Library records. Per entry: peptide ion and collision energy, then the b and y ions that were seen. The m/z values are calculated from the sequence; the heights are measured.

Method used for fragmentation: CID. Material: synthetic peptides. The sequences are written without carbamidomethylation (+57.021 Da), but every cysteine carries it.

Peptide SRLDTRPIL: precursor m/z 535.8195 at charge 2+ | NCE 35
1. 244.140  30 "b2"
2. 245.186  10 "y2"
3. 342.239  40 "y3"
4. 357.224  30 "b3"
5. 365.204  120 "b6²⁺"
6. 414.253  20 "y7²⁺"
7. 470.272  160 "b8²⁺"
8. 472.251  999 "b4"
9. 492.303  30 "y8²⁺"
10. 498.340  20 "y4"
11. 573.299  20 "b5"
12. 599.388  939 "y5"
13. 714.414  50 "y6"
14. 729.400  30 "b6"
15. 827.499  90 "y7"

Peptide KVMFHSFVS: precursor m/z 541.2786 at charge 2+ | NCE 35
1. 205.118  30 "y2"
2. 359.211  20 "b3"
3. 439.219  120 "y4"
4. 488.757  999 "b8²⁺"
5. 506.280  40 "b4"
6. 576.278  40 "y5"
7. 643.338  80 "b5"
8. 723.346  30 "y6"
9. 730.370  30 "b6"
10. 854.387  60 "y7"
11. 877.439  90 "b7"
12. 953.455  60 "y8"
13. 976.507  20 "b8"

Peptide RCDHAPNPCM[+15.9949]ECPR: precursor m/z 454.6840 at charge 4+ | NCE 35
1. 175.119  10 "y1"
2. 272.172  160 "y2"
3. 281.126  30 "y4²⁺"
4. 285.116  20 "b4²⁺"
5. 317.139  90 "b2"
6. 320.635  30 "b5²⁺"
7. 354.644  120 "y5²⁺"
8. 370.152  140 "b9³⁺"
9. 419.164  140 "b10³⁺"
10. 426.182  979 "b7²⁺"
11. 432.202  330 "y3"
12. 434.659  70 "y6²⁺"
13. 462.178  60 "b11³⁺"
14. 474.709  90 "b8²⁺"
15. 483.186  999 "y7²⁺"
16. 500.532  10 "y12³⁺"
17. 515.521  90 "b12³⁺"
18. 547.872  20 "b13³⁺"
19. 554.724  340 "b9²⁺"
20. 561.245  370 "y4"
21. 569.225  20 "b4"
22. 588.733  180 "y9²⁺"
23. 628.242  140 "b10²⁺"
24. 640.262  30 "b5"
25. 692.781  50 "y11²⁺"
26. 708.280  360 "y5"
27. 772.779  20 "b12²⁺"
28. 851.358  10 "b7"

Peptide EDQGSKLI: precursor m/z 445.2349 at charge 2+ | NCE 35
1. 132.102  343 "y1"
2. 245.077  406 "b2"
3. 323.200  187 "y6²⁺"
4. 373.135  999 "b3"
5. 379.688  531 "b7²⁺"
6. 380.714  125 "y7²⁺"
7. 430.157  343 "b4"
8. 460.313  187 "y4"
9. 517.189  749 "b5"
10. 645.284  312 "b6"
11. 758.368  624 "b7"
12. 760.420  31 "y7"

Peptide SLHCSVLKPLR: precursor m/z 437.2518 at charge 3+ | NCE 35
1. 201.123  60 "b2"
2. 338.182  60 "b3"
3. 385.256  280 "y3"
4. 406.771  20 "y7²⁺"
5. 486.787  440 "y8²⁺"
6. 513.351  60 "y4"
7. 555.316  999 "y9²⁺"
8. 626.435  40 "y5"
9. 684.313  40 "b6"
10. 797.397  80 "b7"
11. 812.535  20 "y7"

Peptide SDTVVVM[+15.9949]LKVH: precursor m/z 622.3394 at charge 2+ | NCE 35
1. 203.066  20 "b2"
2. 255.145  140 "y2"
3. 304.114  160 "b3"
4. 371.718  40 "y6²⁺"
5. 383.240  160 "y3"
6. 403.182  210 "b4"
7. 421.252  140 "y7²⁺"
8. 470.786  200 "y8²⁺"
9. 495.270  20 "b9²⁺"
10. 496.324  190 "y4"
11. 502.251  210 "b5"
12. 521.310  769 "y9²⁺"
13. 544.805  30 "b10²⁺"
14. 578.823  190 "y10²⁺"
15. 601.319  140 "b6"
16. 643.360  400 "y5"
17. 742.428  999 "y6"
18. 748.355  50 "b7"
19. 841.496  919 "y7"
20. 861.439  120 "b8"
21. 940.565  110 "y8"
22. 989.534  80 "b9"
23. 1041.613  30 "y9"
24. 1088.602  599 "b10"

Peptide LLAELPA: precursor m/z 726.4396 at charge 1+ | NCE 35
1. 227.175  20 "b2"
2. 427.255  160 "b4"
3. 429.234  140 "y4"
4. 500.271  50 "y5"
5. 540.339  999 "b5"
6. 637.392  140 "b6"

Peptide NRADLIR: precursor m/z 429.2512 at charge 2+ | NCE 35
1. 175.119  310 "y1"
2. 271.151  110 "b2"
3. 288.203  40 "y2"
4. 294.179  10 "y5²⁺"
5. 342.188  30 "b3"
6. 372.230  20 "y6²⁺"
7. 401.287  999 "y3"
8. 457.215  849 "b4"
9. 516.314  80 "y4"
10. 570.299  260 "b5"
11. 587.351  260 "y5"
12. 683.383  460 "b6"

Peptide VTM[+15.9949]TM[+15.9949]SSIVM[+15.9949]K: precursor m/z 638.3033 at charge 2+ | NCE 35
1. 201.123  30 "b2"
2. 294.148  340 "y2"
3. 348.159  40 "b3"
4. 393.217  519 "y3"
5. 449.206  60 "b4"
6. 464.728  20 "y8²⁺"
7. 506.301  480 "y4"
8. 538.245  999 "y9²⁺"
9. 588.769  749 "y10²⁺"
10. 593.333  270 "y5"
11. 596.242  170 "b5"
12. 680.365  500 "y6"
13. 683.274  60 "b6"
14. 770.306  30 "b7"
15. 827.400  220 "y7"
16. 883.390  140 "b8"
17. 928.448  569 "y8"
18. 982.458  150 "b9"
19. 1075.483  180 "y9"
20. 1129.494  130 "b10"

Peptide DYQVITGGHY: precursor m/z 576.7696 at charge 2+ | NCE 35
1. 182.081  40 "y1"
2. 279.098  120 "b2"
3. 319.140  50 "y2"
4. 324.161  20 "y6²⁺"
5. 376.162  90 "y3"
6. 407.156  390 "b3"
7. 433.183  739 "y4"
8. 437.725  280 "y8²⁺"
9. 486.233  60 "b9²⁺"
10. 506.225  659 "b4"
11. 519.256  40 "y9²⁺"
12. 534.231  859 "y5"
13. 619.309  549 "b5"
14. 647.315  999 "y6"
15. 720.356  579 "b6"
16. 746.383  639 "y7"
17. 777.378  50 "b7"
18. 834.399  30 "b8"
19. 874.442  250 "y8"
20. 971.458  150 "b9"

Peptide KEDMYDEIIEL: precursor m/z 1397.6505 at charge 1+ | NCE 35
1. 487.313  30 "y4"
2. 504.212  20 "b4"
3. 616.355  20 "y5"
4. 667.276  90 "b5"
5. 731.382  10 "y6"
6. 782.303  240 "b6"
7. 894.445  110 "y7"
8. 911.345  110 "b7"
9. 1024.429  360 "b8"
10. 1025.486  999 "y8"
11. 1137.513  330 "b9"
12. 1140.513  10 "y9"
13. 1266.556  160 "b10"

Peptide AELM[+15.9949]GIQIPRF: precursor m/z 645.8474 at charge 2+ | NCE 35
1. 201.087  20 "b2"
2. 314.171  40 "b3"
3. 322.187  30 "y2"
4. 419.240  999 "y3"
5. 461.206  80 "b4"
6. 489.266  70 "y8²⁺"
7. 518.228  30 "b5"
8. 532.324  250 "y4"
9. 545.807  470 "y9²⁺"
10. 563.308  200 "b10²⁺"
11. 610.329  20 "y10²⁺"
12. 631.312  240 "b6"
13. 660.383  360 "y5"
14. 759.371  170 "b7"
15. 773.467  50 "y6"
16. 830.488  250 "y7"
17. 872.455  729 "b8"
18. 969.507  20 "b9"
19. 977.524  90 "y8"
20. 1090.608  30 "y9"
21. 1125.609  10 "b10"

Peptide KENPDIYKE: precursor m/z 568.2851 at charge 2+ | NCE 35
1. 258.145  40 "b2"
2. 276.155  180 "y2"
3. 372.188  110 "b3"
4. 439.219  240 "y3"
5. 469.241  20 "b4"
6. 494.759  50 "b8²⁺"
7. 504.238  200 "y8²⁺"
8. 552.303  360 "y4"
9. 584.267  340 "b5"
10. 667.330  20 "y5"
11. 697.352  400 "b6"
12. 764.383  270 "y6"
13. 860.415  999 "b7"
14. 878.425  240 "y7"
15. 988.510  200 "b8"
16. 1007.468  300 "y8"